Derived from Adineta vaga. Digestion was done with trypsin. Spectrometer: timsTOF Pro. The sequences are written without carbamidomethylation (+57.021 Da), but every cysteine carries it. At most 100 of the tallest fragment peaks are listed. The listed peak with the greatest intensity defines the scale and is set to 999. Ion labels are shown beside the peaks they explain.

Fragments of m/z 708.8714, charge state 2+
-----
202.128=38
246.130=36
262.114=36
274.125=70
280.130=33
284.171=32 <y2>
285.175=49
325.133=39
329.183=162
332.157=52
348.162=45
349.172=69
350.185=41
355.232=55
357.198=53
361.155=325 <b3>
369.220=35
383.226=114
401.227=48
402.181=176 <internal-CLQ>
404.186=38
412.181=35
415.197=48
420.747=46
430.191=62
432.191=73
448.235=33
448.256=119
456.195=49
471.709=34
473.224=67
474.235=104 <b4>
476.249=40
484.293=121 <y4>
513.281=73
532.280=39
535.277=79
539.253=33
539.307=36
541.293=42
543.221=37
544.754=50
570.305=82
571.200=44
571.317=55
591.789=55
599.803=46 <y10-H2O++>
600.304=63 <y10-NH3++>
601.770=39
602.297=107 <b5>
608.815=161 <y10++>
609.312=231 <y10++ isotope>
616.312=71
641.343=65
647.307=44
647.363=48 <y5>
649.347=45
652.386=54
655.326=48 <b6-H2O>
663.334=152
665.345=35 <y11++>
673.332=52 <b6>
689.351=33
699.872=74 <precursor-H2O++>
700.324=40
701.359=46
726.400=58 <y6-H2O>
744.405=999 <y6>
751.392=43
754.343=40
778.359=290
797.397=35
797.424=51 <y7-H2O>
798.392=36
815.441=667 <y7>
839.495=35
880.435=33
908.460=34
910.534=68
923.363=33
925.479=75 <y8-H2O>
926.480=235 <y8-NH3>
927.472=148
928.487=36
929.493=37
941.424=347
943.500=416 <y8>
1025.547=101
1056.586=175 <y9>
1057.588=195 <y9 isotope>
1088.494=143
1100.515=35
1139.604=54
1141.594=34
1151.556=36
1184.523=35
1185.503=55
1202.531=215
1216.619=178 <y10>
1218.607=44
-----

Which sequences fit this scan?
SLCLQAPYSLHK
Reliability: 0.99

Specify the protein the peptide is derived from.
LIM zinc-binding domain-containing protein (EDS130_LOCUS11591, A0A814C0G5, Adineta ricciae), residues 672 to 683; the same sequence is also encoded elsewhere (other genes: 7).

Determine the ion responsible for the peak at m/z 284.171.
The ion at m/z 284.171 is y2, corresponding to the last 2 residues (HK), charge 1+.

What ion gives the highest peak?
The peak at m/z 744.405 is y6: the last 6 residues (PYSLHK), charge 1+.